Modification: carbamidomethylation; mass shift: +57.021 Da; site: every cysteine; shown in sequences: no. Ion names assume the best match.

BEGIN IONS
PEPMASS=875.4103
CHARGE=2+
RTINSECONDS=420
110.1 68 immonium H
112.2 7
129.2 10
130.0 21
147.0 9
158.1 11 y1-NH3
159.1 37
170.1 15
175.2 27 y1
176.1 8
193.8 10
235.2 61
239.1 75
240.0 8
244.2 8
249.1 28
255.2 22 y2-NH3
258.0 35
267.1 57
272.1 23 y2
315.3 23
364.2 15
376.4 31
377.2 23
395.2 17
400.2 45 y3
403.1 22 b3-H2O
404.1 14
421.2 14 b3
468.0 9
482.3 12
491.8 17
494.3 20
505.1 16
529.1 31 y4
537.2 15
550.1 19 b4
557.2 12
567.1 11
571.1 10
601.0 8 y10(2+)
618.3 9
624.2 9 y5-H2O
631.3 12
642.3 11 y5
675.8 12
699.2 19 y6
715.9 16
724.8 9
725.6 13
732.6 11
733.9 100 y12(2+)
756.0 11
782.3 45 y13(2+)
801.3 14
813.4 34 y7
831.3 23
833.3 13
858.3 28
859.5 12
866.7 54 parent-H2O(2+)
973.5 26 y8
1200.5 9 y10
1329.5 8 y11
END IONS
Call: WPHEQVCNGLEQPR [0.99]
Modifications: only the fixed ones | Molecular formula: C75H112N24O23S | Calculated mass: 1748.8053 Da | Precursor error: +0.4 ppm | Intensity explained: 43% | Cleavages seen: 12 of 13 | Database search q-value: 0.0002 | Residues whose order the peaks leave open: Q5-V6

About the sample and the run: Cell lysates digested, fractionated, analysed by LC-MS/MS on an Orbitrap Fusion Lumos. Protease for the digest: trypsin. Recorded on Orbitrap Fusion Lumos. Expect fragment mass errors of up to 0.5 m/z.